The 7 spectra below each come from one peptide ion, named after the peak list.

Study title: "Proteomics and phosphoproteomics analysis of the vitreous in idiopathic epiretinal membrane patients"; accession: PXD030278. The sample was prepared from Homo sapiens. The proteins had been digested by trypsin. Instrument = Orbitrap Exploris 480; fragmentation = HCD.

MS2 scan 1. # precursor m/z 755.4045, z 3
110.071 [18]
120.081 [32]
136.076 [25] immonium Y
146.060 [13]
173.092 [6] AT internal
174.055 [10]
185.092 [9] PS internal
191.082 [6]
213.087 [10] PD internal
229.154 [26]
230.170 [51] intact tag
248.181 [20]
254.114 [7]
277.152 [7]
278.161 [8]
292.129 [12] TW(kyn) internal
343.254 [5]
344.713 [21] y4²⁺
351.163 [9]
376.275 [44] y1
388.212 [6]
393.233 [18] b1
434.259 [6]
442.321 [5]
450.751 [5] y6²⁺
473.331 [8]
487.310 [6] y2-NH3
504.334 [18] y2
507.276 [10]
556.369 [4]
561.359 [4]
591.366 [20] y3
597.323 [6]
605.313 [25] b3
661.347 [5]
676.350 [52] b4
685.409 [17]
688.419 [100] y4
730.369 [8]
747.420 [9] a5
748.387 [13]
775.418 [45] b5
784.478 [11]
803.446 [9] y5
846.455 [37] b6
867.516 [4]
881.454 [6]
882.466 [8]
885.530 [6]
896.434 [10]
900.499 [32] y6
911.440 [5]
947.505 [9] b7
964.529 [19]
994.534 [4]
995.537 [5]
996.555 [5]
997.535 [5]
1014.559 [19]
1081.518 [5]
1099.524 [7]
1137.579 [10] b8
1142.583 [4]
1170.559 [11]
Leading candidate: (tmt)-YPDAVATW(kyn)LNPDPSQK(tmt)
Assignment confidence: 90%
Calculated monoisotopic mass: 2263.1890 Da
Mass error: +1.2 ppm
Matched intensity: 59%
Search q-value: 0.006
Stretches of unproven order: P2-D3, L9-N10

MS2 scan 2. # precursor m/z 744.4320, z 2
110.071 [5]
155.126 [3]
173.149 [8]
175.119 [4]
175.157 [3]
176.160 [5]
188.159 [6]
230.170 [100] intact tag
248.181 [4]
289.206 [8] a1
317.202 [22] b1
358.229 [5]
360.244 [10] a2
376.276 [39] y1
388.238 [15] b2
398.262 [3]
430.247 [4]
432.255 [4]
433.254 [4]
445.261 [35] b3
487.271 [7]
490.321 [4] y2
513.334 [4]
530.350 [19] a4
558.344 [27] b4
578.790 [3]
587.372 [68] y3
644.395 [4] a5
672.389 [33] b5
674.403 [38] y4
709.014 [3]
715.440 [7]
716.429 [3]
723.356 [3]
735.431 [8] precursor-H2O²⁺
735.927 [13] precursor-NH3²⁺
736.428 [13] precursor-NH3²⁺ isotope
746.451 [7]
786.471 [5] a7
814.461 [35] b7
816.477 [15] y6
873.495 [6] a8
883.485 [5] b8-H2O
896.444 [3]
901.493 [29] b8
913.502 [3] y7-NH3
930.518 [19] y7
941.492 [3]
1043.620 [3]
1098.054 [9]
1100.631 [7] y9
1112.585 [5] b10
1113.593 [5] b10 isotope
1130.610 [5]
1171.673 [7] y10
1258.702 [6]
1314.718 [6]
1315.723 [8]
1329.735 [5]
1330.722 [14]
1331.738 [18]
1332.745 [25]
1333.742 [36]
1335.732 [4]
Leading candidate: (tmt)-SAGINAASPNK(tmt)
Assignment confidence: 99%
Calculated monoisotopic mass: 1486.8509 Da
Mass error: -1.0 ppm
Matched intensity: 71%
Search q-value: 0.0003
Stretches of unproven order: none

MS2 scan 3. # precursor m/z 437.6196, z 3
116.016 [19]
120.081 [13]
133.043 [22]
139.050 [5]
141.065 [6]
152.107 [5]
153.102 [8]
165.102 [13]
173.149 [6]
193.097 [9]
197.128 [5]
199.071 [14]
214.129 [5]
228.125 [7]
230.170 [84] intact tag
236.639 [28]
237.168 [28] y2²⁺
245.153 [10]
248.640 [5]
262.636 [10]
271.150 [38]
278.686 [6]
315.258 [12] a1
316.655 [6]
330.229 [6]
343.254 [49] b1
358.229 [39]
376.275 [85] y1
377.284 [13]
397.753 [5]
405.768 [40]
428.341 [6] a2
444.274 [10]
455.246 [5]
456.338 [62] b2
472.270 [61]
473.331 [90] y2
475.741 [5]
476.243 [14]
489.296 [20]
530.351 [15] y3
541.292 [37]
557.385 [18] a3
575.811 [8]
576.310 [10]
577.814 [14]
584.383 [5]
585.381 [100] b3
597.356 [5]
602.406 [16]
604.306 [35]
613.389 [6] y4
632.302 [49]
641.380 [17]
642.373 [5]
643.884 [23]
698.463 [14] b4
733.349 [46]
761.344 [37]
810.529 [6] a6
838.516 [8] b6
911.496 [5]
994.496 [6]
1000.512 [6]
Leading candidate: (tmt)-LLELT(-h2o)GPK(tmt)
Assignment confidence: 90%
Calculated monoisotopic mass: 1309.8375 Da
Mass error: -0.4 ppm
Matched intensity: 43%
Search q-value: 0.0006
Stretches of unproven order: none

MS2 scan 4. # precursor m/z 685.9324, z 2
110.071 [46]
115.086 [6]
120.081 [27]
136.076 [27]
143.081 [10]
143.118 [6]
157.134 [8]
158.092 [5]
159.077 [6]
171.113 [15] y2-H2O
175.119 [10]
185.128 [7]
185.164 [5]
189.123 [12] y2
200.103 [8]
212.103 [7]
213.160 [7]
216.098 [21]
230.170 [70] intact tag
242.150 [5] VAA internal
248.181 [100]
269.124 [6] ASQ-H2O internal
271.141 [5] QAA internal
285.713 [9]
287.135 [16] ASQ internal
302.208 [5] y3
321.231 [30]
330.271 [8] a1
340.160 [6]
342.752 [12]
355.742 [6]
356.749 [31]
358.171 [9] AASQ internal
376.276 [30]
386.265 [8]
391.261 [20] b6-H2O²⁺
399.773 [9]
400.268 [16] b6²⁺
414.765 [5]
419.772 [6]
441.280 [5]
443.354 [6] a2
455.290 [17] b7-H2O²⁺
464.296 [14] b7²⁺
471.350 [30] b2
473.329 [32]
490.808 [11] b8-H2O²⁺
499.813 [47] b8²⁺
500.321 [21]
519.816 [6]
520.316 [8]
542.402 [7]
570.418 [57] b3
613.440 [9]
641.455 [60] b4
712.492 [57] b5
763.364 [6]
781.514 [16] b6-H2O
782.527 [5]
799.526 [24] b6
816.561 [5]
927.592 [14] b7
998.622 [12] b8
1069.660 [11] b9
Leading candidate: K(tmt)LVAASQAALGL
Assignment confidence: 98%
Calculated monoisotopic mass: 1369.8496 Da
Mass error: +0.5 ppm
Matched intensity: 50%
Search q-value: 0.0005
Stretches of unproven order: K1-L2, G11-L12

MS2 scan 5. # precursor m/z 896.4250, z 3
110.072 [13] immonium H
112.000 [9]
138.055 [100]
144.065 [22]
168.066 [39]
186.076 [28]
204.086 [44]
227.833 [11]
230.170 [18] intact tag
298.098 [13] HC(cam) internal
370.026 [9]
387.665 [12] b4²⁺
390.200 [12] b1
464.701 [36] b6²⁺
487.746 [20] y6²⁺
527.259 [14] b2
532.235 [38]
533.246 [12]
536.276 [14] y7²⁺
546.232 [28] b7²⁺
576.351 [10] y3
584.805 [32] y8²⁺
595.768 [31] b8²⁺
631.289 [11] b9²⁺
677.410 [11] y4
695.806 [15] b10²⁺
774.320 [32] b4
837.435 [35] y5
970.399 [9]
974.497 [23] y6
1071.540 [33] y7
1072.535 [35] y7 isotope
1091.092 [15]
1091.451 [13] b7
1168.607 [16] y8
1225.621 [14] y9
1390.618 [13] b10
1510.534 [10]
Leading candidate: (tmt)-C(cam)HC(cam)SPGYVAEAGPPHC(cam)TAK(tmt)E selected as M+1
Assignment confidence: 99%
Calculated monoisotopic mass: 2685.2504 Da
Matched intensity: 59%
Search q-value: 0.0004
Stretches of unproven order: C3-S4, P5-G6, A18-E20

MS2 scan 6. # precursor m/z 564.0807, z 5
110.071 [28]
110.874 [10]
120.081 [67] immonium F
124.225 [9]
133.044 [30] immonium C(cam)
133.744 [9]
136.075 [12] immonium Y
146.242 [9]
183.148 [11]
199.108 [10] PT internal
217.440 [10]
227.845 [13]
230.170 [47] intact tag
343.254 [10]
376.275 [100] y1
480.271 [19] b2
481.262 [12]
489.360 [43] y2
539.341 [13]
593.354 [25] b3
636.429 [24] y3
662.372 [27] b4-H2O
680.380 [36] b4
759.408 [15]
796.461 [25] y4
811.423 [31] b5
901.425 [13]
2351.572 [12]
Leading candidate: (tmt)-SYLSMVGSC(cam)C(cam)TSASPTVC(cam)FLK(tmt) selected as M+3
Assignment confidence: 90%
Calculated monoisotopic mass: 2812.3674 Da
Matched intensity: 74%
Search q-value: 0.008
Stretches of unproven order: S1-Y2, V6-V17

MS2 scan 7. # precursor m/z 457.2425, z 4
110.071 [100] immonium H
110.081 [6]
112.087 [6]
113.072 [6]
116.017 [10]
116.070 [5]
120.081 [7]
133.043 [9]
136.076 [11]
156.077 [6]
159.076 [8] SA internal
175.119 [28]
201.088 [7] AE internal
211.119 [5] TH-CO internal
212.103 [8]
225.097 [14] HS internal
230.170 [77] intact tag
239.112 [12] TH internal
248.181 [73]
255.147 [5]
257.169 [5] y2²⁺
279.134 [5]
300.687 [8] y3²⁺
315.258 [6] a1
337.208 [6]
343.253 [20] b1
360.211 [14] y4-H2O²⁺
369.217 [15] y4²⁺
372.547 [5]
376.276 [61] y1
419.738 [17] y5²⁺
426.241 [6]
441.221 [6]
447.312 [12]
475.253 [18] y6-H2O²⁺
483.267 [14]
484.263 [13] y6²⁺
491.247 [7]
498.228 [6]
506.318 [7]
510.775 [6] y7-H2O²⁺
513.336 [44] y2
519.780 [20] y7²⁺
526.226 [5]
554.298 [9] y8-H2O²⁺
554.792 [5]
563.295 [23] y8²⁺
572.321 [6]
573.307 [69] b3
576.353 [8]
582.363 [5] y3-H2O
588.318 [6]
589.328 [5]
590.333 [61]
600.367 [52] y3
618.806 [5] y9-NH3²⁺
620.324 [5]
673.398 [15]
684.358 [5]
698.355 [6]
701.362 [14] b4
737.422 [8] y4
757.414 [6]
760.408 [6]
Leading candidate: (tmt)-LDDQSAETHSHK(tmt)
Assignment confidence: 99%
Calculated monoisotopic mass: 1824.9372 Da
Mass error: +2.0 ppm
Matched intensity: 62%
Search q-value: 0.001
Stretches of unproven order: none